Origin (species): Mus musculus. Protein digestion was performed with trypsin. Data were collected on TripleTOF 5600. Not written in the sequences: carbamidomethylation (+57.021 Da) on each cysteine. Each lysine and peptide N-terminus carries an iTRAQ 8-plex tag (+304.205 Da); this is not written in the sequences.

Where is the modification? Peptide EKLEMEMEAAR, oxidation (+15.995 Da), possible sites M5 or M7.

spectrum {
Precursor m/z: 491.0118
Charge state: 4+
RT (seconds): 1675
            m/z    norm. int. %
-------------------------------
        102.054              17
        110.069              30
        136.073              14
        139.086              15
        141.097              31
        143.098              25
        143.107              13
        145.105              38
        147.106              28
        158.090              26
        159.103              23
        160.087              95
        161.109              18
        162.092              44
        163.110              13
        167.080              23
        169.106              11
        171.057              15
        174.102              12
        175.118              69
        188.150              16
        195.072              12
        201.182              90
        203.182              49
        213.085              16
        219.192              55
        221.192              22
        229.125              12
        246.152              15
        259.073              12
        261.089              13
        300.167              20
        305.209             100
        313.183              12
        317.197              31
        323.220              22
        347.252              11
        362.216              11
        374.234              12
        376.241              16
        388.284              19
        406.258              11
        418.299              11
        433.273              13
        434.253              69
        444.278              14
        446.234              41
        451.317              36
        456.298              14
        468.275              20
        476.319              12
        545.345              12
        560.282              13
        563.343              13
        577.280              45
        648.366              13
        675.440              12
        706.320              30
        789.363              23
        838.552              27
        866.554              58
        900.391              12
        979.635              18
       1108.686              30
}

Localized to M5: EKLEM(+15.99)EMEAAR. Checked against y5 at 577.280 and y6 at 706.320: M5 fits, no fit for M7.

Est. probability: 99%
Fragment matches: immonium E 102.054, y1-NH3 158.090, y3++ 159.103, y1 175.118, y2 246.152, y3-NH3 300.167, y3 317.197, a1 406.258, b1 434.253, y4 446.234, y5 577.280, y6 706.320, a2 838.552, b2 866.554, b3 979.635, b4 1108.686